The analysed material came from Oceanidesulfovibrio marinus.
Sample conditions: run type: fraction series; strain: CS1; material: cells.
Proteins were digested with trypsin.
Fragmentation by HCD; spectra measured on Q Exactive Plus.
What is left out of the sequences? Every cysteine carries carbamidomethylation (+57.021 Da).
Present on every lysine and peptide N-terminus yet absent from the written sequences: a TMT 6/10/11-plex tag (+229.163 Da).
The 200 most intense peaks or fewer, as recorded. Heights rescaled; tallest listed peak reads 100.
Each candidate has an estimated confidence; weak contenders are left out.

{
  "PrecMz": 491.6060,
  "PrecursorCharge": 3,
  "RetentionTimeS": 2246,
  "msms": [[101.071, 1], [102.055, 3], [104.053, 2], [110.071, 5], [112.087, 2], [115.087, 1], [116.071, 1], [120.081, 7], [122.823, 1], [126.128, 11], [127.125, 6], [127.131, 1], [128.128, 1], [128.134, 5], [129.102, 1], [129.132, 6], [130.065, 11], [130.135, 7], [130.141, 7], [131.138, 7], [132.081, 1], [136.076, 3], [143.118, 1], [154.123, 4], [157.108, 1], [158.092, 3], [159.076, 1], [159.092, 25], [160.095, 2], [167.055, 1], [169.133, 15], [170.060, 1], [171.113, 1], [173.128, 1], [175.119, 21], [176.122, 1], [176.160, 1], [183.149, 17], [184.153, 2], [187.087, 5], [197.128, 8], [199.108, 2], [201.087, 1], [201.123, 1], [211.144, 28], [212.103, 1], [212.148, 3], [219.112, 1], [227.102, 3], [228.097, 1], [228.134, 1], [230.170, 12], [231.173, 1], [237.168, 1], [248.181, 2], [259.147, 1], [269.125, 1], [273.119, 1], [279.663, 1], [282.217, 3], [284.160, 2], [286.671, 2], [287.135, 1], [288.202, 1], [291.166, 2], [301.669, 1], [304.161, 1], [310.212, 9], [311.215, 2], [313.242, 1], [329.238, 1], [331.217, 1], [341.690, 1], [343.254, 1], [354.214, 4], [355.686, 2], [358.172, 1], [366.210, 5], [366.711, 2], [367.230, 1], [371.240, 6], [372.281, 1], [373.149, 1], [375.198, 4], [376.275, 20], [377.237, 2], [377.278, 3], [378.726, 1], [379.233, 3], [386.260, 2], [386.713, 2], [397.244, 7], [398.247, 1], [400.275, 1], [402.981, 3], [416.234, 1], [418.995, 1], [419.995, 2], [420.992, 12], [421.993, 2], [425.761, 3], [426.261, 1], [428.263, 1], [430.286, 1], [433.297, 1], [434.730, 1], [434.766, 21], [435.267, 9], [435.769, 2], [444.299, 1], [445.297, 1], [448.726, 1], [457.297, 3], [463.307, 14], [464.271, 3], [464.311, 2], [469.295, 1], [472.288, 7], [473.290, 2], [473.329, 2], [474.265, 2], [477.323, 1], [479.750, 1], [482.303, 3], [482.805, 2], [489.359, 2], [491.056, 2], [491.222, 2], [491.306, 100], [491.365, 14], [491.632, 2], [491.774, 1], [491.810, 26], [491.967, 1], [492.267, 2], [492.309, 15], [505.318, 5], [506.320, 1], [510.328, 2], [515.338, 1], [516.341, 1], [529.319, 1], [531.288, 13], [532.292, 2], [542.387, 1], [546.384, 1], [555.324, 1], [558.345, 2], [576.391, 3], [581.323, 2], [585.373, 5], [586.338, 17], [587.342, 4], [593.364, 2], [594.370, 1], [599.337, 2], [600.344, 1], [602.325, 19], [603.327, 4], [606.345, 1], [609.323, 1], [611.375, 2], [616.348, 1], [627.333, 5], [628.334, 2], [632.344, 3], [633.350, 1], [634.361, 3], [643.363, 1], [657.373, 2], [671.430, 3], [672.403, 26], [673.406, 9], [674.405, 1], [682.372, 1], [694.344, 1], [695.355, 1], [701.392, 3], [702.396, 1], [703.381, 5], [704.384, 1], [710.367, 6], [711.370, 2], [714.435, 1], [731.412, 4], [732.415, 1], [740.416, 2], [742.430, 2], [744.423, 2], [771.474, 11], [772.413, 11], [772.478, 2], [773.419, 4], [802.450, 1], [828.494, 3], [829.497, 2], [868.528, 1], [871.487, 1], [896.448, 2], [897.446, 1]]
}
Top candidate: VGAEWVAGVAER
Estimated probability: 0.99
PTMs: only the fixed ones
Monoisotopic mass: 1471.7986 Da
Precursor error: -1.7 ppm
Bonds covered: 11 of 11
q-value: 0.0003
Peak assignments: Imm-E at 102.055 | Imm-R-NH3 at 112.087 | reporter at 126.128 | reporter at 127.125 | reporter at 127.131 | reporter at 128.128 | reporter at 128.134 | reporter at 129.132 | reporter at 130.135 | reporter at 130.141 | reporter at 131.138 | y1-H2O at 157.108 | y1-NH3 at 158.092 | Imm-W at 159.092 | Imm-W isotope at 160.095 | y1 at 175.119 | y1 isotope at 176.122 | int(VAG) at 228.134 | whole tag at 230.170 | whole tag isotope at 231.173 | y2-NH3 at 287.135 | y6++ at 301.669 | y2 at 304.161 | b1 at 329.238 | y3-NH3 at 358.172 | y3 at 375.198 | b2 at 386.260 | b3 at 457.297 | y4 at 474.265 | y5 at 531.288 | y5 isotope at 532.292 | a4 at 558.345 | b4 at 586.338 | b4 isotope at 587.342 | y6 at 602.325 | y6 isotope at 603.327 | y7 at 701.392 | y7 isotope at 702.396 | a5 at 744.423 | b5 at 772.413 | b5 isotope at 773.419 | b6 at 871.487